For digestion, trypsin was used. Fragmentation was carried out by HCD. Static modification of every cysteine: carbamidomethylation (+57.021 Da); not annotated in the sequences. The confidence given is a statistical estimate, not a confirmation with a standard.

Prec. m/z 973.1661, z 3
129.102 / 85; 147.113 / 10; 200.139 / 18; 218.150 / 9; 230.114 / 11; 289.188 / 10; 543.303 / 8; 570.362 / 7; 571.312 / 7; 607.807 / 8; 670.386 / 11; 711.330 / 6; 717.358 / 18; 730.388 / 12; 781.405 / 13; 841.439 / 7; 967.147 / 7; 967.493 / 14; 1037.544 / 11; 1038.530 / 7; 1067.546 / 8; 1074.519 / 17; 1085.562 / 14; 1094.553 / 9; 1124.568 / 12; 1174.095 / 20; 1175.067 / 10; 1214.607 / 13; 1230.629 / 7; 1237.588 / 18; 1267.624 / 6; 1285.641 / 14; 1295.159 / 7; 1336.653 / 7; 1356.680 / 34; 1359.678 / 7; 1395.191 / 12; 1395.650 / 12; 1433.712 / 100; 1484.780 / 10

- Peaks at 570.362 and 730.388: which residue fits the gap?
  Gap of 160.026 observed, consistent with residue mass 160.031 for cysteine (C) with carbamidomethylation.

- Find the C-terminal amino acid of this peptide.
  It is lysine (K).

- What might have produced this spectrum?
  KAEEIVNGMIEAAKPVYTQDCPLAAAK 0.99

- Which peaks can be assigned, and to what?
  129.102: y1-H2O
147.113: y1
200.139: b2
218.150: y2
230.114: internal-TQ
289.188: y3
570.362: y6
571.312: b5
607.807: b11++
670.386: b6
717.358: y13++
730.388: y7
781.405: y14++
841.439: b8
967.493: precursor-NH3+++
1067.546: y20++
1074.519: y10
1085.562: b10
1094.553: b20++
1124.568: y21++
1174.095: y22++
1214.607: b11
1230.629: y23++
1237.588: y11
1267.624: b12-H2O
1285.641: b12
1295.159: y24++
1336.653: y12
1356.680: b13
1359.678: y25++
1395.191: y26++
1433.712: y13
1484.780: b14

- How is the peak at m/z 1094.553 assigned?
  m/z 1094.553: b20++, the first 20 residues (KAEEIVNGMIEAAKPVYTQD), charge 2+.

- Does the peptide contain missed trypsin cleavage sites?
  1 left uncut: after K1.

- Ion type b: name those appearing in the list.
  b2, b5, b6, b8, b10, b11, b12, b13, b14 and b20.